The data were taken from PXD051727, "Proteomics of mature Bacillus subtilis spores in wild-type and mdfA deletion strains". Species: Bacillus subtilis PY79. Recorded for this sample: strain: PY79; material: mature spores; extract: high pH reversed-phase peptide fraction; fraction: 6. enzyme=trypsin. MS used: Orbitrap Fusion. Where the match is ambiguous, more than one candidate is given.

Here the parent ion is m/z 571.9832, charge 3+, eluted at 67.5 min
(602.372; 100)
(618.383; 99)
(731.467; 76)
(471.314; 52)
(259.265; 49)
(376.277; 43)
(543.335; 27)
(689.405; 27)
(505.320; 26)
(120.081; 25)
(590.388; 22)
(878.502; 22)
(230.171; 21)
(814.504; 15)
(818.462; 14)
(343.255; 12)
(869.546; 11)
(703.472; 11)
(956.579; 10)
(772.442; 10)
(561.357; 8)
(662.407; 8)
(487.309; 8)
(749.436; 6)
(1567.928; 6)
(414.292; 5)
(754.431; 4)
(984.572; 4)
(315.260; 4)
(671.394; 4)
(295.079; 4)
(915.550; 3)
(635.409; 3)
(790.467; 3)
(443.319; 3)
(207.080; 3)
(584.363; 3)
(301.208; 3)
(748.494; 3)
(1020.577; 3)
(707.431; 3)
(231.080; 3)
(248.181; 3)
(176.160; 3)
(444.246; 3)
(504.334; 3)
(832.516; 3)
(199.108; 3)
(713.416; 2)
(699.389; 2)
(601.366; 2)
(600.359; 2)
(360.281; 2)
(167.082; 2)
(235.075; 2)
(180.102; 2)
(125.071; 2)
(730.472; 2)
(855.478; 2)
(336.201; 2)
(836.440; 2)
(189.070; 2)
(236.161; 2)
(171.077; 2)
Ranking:
  [TMT6plex]-LQFLM[Oxidation]M[Oxidation]SPEK[TMT6plex] (confident, 99%)
Mods: a TMT 6/10/11-plex tag on the N-terminus, oxidation on M5, oxidation on M6 and a TMT 6/10/11-plex tag on K10; Molecular formula: C71[13C]8H130N14[15N]2O21S2; Error: +1.8 ppm; Intensity explained: 73%; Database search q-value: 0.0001; Taxon: Bacillus subtilis; Measured neutral mass: 1712.928 Da; Order not fixed by the main ion series: none
Interpreted peaks:
602.37 y3
618.38 b3
731.47 b4
471.31 b2
376.28 y1
689.41 y4
505.32 y2
120.08 Imm-F
590.39 a3
878.50 b5
230.17 tag ion
814.50 b5-CH4SO
343.26 b1
703.47 a4
772.44 y5-CH4SO
487.31 y2-H2O
315.26 a1
671.39 y4-H2O
295.08 internal M[Oxidation]M[Oxidation]
443.32 a2
207.08 internal M[Oxidation]S-CO
584.36 y3-H2O
235.08 internal M[Oxidation]S
336.20 y4-H2O++
836.44 y5